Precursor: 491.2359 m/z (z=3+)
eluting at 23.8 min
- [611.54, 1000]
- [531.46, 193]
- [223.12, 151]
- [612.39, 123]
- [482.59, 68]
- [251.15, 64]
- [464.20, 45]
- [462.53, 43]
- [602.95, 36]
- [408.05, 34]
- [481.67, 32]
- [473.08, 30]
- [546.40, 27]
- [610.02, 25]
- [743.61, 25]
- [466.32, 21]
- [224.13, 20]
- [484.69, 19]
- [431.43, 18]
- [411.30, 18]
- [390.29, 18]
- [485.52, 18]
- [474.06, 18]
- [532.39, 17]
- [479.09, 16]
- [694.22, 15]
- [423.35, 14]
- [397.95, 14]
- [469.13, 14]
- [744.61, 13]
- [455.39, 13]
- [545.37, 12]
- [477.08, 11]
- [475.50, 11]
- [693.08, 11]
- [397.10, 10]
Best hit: SYC[+57.0215]AEIAHNVSSK[+6.0201]
Assignment confidence: 90%
Modifications: carbamidomethylation on C3 and a heavy SILAC label on K13
Monoisotopic mass: 1470.6869 Da
Explained intensity: 69%
Bond coverage: 4 of 12
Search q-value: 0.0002
Species: Homo sapiens
Neutral mass: 1470.686 Da
Interpreted peaks:
y10^2	531.46
y12^3 +YC[+57.0215]	462.53
b2 +SY	251.15
b4 +C[+57.0215]A	482.59
a2 or y2-NH3	223.12
y11^2 or b5	611.54

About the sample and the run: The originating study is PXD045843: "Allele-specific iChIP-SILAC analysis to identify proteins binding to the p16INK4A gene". This one is from Homo sapiens. Cleaved with trypsin. MS/MS on LTQ Orbitrap Velos, fragmentation by CID. Fragments were measured at unit resolution, so match them within 0.5 m/z.